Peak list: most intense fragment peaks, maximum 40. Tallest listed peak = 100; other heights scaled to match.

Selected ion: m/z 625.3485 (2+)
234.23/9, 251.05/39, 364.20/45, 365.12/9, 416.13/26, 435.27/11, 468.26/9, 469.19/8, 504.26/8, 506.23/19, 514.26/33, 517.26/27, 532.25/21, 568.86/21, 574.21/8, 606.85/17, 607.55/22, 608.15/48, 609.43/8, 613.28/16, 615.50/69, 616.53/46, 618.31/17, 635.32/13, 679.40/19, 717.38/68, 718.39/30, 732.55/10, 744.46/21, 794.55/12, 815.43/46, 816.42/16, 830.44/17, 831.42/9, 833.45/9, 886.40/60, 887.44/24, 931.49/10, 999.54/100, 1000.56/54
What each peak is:
  999.54 y9
  615.50 y5
  886.40 y8
  1000.56 y9 isotope
  815.43 y7
  364.20 b3
  251.05 b2
  887.44 y8 isotope
  568.86 y10 2+
  744.46 y6
  506.23 b5
  816.42 y7 isotope
  635.32 b6
  435.27 b4
  732.55 b7
  833.45 a8
  365.12 b3 isotope
Peptide: LHLAAEPELTR (99%)
Modifications: none
Formula: C55H92N16O17
Calculated mass: 1248.6826 Da
Explained intensity: 54%
Source protein: Alanine dehydrogenase (HNR31_001177, A0A7V9Z5G0)
Neutral mass: 1248.682 Da
Peptide ends: one end was not made by the enzyme
Order taken from the database: E8-R11

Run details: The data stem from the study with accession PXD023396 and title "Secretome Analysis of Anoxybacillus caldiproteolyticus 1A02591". The biological source of the sample is Thermaerobacillus caldiproteolyticus. Conditions of this sample: strain: 1A02591; material: culture supernatant (secretome); medium: casein medium (0.3% casein, 0.2% yeast extract, artificial seawater, pH 7.5); time: 12 h growth at 55°C; extract: TCA/acetone precipitated proteins, trypsin digest; genome: JAEILW000000000. Proteolysis was carried out with trypsin. MS instrument: LTQ Orbitrap Elite | fragmentation: CID. Fragment tolerance: 0.5 m/z.